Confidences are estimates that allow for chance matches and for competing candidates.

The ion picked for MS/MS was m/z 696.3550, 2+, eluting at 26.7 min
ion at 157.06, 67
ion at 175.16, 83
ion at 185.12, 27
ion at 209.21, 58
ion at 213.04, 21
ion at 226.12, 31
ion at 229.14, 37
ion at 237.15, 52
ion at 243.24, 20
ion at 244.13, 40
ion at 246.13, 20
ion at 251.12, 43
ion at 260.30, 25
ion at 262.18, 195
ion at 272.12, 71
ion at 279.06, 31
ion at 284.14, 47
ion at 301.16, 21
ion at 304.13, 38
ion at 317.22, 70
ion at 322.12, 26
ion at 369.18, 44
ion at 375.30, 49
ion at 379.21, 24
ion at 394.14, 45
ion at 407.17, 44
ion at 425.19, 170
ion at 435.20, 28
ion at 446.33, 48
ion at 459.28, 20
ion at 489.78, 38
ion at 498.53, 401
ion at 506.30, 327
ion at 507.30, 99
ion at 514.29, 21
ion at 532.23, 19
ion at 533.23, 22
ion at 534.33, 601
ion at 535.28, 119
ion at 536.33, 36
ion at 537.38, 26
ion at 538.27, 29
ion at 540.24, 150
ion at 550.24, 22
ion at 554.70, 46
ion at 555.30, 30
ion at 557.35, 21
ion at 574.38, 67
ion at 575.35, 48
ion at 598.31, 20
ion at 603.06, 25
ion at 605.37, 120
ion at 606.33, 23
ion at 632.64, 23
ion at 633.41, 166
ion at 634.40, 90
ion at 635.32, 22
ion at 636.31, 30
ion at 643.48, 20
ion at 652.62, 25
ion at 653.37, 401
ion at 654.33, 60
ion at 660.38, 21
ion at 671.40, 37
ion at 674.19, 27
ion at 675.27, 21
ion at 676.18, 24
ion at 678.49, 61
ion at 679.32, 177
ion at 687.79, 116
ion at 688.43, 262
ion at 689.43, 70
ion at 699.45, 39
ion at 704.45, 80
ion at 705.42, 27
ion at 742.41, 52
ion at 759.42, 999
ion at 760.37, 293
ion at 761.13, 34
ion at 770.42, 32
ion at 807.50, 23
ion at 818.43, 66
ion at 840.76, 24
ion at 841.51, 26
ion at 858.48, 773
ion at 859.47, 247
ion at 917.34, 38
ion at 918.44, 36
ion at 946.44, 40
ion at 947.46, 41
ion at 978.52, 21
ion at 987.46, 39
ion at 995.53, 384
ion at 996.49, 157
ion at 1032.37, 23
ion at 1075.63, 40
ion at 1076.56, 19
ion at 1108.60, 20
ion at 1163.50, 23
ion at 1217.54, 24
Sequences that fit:
1. [Gln->pyro-Glu]-QATLHVANQEAAR, almost certain
Modifications: cyclisation to pyroglutamate on the N-terminus
Calculated monoisotopic mass: 1390.6953 Da
Explained intensity: 65%
Backbone bonds with an ion: 10 of 12
Order not shown by the fragments: Q1-T3
Annotated peaks:
759.42  y7
858.48  y8
534.33  b5
498.53  y9++
995.53  y9
506.30  a5
760.37  y7 isotope
688.43  y6
859.47  y8 isotope
633.41  b6
996.49  y9 isotope
605.37  y11++ or a6
535.28  b5 isotope
634.40  b6 isotope
175.16  y1
704.45  b7
689.43  y6 isotope
317.22  y3
574.38  y5
818.43  b8
742.41  y7-NH3
446.33  y4
284.14  b3
369.18  a4
946.44  b9
1075.63  b10
229.14  y2-NH3
671.40  y6-NH3
705.42  b7 isotope
841.51  y8-NH3
379.21  b4-H2O
1217.54  b12
978.52  y9-NH3
557.35  y5-NH3
246.13  y2
1108.60  y10
1076.56  b10 isotope

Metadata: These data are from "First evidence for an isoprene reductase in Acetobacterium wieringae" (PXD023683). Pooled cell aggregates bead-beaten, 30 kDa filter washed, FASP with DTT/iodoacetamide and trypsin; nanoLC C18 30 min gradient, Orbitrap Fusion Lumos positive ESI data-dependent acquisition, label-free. Sample conditions: organism: enrichment culture (Acetobacterium wieringae and Comamonas sp.); material: cells; medium: H2/bicarbonate minimal medium; treatment: no isoprene; time: 10 days. Proteolysis: trypsin. Instrument: Orbitrap Fusion Lumos; fragmentation: HCD. Fragments were measured at unit resolution, so match them within 0.5 m/z.